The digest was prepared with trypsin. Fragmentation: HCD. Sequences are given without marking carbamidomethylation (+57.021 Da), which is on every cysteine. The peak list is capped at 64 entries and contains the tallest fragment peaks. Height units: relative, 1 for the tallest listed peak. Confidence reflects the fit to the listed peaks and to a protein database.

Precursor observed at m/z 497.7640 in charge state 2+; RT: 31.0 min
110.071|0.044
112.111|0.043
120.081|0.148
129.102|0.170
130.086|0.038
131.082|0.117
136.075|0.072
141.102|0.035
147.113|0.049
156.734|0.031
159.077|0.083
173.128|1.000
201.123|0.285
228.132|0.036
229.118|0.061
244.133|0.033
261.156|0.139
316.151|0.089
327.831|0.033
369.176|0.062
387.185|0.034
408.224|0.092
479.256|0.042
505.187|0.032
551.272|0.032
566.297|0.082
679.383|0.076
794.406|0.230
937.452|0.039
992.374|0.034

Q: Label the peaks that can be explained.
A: y1 = 147.11, y2 = 261.16, y3 = 408.22, y4 = 479.26, y5 = 566.30, y6 = 679.38, y7 = 794.41, b2 = 201.12, b3 = 316.15, y1-H2O = 129.10, y1-NH3 = 130.09, y2-NH3 = 244.13, a2 = 173.13, internal SA-CO = 131.08, internal SA = 159.08, internal LD = 229.12, internal DLSA = 387.19, F immonium = 120.08

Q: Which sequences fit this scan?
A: SLDLSAFNK, high

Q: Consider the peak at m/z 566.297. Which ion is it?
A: That peak, m/z 566.297, is y5: the last 5 residues (SAFNK), charge 1+.

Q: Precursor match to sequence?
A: Referenced to the computed m/z of 497.7638, the error is +0.3 ppm.

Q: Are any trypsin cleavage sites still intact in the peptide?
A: Missed cleavages: none.